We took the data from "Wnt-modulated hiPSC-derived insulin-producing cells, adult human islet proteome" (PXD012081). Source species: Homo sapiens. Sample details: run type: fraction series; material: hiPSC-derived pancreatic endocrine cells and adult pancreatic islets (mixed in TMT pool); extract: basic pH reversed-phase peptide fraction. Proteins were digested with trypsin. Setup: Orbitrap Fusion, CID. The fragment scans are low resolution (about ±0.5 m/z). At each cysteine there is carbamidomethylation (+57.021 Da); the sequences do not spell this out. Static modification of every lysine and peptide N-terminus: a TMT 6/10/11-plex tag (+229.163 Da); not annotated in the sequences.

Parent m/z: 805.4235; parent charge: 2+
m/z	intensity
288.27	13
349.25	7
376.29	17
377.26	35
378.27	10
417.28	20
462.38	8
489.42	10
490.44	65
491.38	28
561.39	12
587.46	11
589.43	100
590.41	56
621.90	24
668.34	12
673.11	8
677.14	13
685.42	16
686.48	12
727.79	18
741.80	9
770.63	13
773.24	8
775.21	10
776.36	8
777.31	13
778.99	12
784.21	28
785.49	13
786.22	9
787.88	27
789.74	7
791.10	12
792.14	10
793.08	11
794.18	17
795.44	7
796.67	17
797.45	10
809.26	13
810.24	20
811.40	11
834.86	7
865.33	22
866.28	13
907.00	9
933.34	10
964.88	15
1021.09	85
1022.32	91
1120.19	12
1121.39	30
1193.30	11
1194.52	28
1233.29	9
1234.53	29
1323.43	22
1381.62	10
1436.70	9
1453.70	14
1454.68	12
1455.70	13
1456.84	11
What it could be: {"FLVPDYNDEIR": 0.99}
Monoisotopic mass: 1608.8351 Da
Error: -1.6 ppm
Explained intensity: 27%
Source protein: KH domain-containing, RNA-binding, signal transduction-associated protein 2 (KHDRBS2, Q5VWX1)
Location: 158-168
Measured neutral mass: 1608.832 Da
What each peak is: y2 288.27 | y3 417.28 | y6 809.26 | b1 377.26 | b2 490.44 | b3 589.43 | b4 686.48 | a1 349.25 | a2 462.38 | a3 561.39 | parent-H2O 2+ 796.67 | b1 13C 378.27 | b2 13C 491.38